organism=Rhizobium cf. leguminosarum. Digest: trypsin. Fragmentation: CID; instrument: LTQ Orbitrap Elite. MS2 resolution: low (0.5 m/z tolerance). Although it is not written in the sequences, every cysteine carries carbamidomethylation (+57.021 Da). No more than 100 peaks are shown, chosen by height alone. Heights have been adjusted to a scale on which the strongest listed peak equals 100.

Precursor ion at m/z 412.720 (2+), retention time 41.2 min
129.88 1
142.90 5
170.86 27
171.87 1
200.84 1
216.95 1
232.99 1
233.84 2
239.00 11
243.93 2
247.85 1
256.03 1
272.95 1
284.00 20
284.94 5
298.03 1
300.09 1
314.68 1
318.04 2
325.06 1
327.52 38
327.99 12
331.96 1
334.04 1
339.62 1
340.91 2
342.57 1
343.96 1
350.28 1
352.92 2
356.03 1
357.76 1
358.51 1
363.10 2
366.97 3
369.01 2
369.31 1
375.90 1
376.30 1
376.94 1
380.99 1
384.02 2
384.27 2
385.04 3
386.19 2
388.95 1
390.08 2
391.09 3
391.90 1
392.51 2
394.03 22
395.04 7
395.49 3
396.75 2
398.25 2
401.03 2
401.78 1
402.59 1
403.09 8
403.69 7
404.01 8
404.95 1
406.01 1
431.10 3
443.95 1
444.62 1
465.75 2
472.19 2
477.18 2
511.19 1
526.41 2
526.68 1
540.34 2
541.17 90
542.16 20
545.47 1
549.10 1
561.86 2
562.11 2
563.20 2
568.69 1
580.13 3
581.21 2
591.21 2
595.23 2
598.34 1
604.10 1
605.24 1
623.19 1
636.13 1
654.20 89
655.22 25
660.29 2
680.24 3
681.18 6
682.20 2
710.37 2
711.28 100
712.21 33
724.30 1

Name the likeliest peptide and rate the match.
IGLFCSK (prob. 99%)

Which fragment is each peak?
a2 at 142.90; b2 at 170.86; b3 at 284.00; y5++ at 327.52; y3 at 394.03; y3 13C at 395.04; p-H2O++ at 403.69; b4 at 431.10; y4 at 541.17; y4 13C at 542.16; a5 at 563.20; y5 at 654.20; y5 13C at 655.22; y6 at 711.28; y6 13C at 712.21

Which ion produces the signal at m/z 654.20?
The signal at m/z 654.20 corresponds to y5, namely the last 5 residues (LFCSK), charge 1+.

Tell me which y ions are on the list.
y3, y4, y5 and y6.

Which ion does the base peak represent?
Peak at m/z 711.28, assigned y6: the last 6 residues (GLFCSK), charge 1+.